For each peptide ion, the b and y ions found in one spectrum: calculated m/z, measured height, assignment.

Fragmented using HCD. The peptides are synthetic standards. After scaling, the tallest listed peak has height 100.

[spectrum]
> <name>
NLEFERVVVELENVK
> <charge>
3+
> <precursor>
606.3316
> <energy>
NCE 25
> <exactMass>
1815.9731
ProductMz	RA	ion
147.113	1	y1
228.134	19	b2
246.181	1	y2
301.679	1	y5^2
357.177	7	b3
360.224	1	y3
366.200	1	y6^2
395.198	2	b6^2
415.735	3	y7^2
444.732	5	b7^2
465.269	1	y8^2
489.267	3	y4
494.267	4	b8^2
504.245	1	b4
543.801	2	b9^2
592.854	2	y10^2
602.351	7	y5
608.322	1	b10^2
657.375	6	y11^2
664.864	1	b11^2
730.909	41	y12^2
731.393	38	y6
789.389	1	b6
795.430	100	y13^2
830.462	18	y7
851.972	5	y14^2
888.457	6	b7
929.530	2	y8
987.526	4	b8
1028.599	1	y9
1086.594	1	b9
1215.637	1	b10

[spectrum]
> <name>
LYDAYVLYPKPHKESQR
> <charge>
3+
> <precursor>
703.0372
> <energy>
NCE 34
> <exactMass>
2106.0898
ProductMz	RA	ion
175.119	17	y1
277.155	18	b2
303.178	5	y2
390.210	13	y3
392.182	40	b3
392.707	5	y6^2
441.233	39	y7^2
463.219	13	b4
505.281	14	y8^2
519.252	7	y4
553.807	59	y9^2
626.282	7	b5
635.339	42	y10^2
647.347	12	y5
691.881	22	y11^2
725.350	6	b6
741.415	27	y12^2
784.406	9	y6
822.946	22	y13^2
858.465	14	y14^2
859.451	5	b14^2
881.459	89	y7
915.979	33	y15^2
997.510	7	y16^2
1009.554	10	y8
1106.607	100	y9
1269.670	17	y10
1382.754	13	y11

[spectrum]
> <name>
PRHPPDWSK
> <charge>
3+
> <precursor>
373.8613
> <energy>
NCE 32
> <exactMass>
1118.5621
ProductMz	RA	ion
147.113	33	y1
196.114	12	b3^2
234.145	25	y2
254.161	100	b2
293.166	9	b5^2
350.680	40	b6^2
365.182	22	y6^2
391.220	90	b3
420.224	22	y3
535.251	11	y4
632.304	55	y5
700.353	20	b6
729.357	11	y6

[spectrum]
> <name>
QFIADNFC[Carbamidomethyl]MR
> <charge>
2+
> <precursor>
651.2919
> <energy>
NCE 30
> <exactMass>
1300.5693
ProductMz	RA	ion
175.119	15	y1
276.134	19	b2
306.159	3	y2
389.218	10	b3
466.190	12	y3
613.258	12	y4
727.301	40	y5
842.328	47	y6
913.365	100	y7
1026.450	72	y8
1173.518	4	y9

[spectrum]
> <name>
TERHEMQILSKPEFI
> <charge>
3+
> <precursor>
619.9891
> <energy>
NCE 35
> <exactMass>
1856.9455
ProductMz	RA	ion
132.102	13	y1
231.098	3	b2
262.632	9	b4^2
279.170	27	y2
327.154	59	b5^2
387.199	18	b3
392.674	36	b6^2
456.703	100	b7^2
505.266	52	y4
513.245	20	b8^2
524.258	30	b4
569.787	7	b9^2
613.303	11	b10^2
633.361	12	y5
653.300	53	b5
720.393	18	y6
784.341	52	b6
833.477	18	y7
912.399	37	b7
946.561	5	y8
1025.483	12	b8
1138.567	7	b9
1225.599	9	b10